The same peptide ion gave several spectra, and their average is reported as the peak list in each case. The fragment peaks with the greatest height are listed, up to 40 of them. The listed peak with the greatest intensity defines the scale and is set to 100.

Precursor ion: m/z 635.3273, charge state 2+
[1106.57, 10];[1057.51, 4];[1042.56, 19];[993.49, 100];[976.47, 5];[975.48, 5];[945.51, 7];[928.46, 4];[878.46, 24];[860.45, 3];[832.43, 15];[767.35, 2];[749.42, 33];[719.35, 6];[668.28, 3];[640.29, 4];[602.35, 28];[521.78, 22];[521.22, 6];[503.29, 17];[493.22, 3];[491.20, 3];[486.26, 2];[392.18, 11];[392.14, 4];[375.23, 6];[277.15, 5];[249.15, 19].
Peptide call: YIDEFVQSLR 0.99
Chemical formula: C58H88N14O18
Calculated monoisotopic mass: 1268.6401 Da
Share of listed intensity explained: 79%
Peak annotations: a2 (249.15) | b2 (277.15) | y3 (375.23) | internal-DEF (392.14) | b3 (392.18) | y4-NH3 (486.26) | internal-DEFV (491.20) | a4 (493.22) | y4 (503.29) | b4 (521.22) | y5 (602.35) | a5 (640.29) | b5 (668.28) | y6 (749.42) | b6 (767.35) | y7-H2O (860.45) | y7 (878.46) | y8-H2O (975.48) | y8-H2O iso1 (976.47) | y8 (993.49) | y9 (1106.57)

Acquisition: organism=Zea mays. How were the ions fragmented? By CID.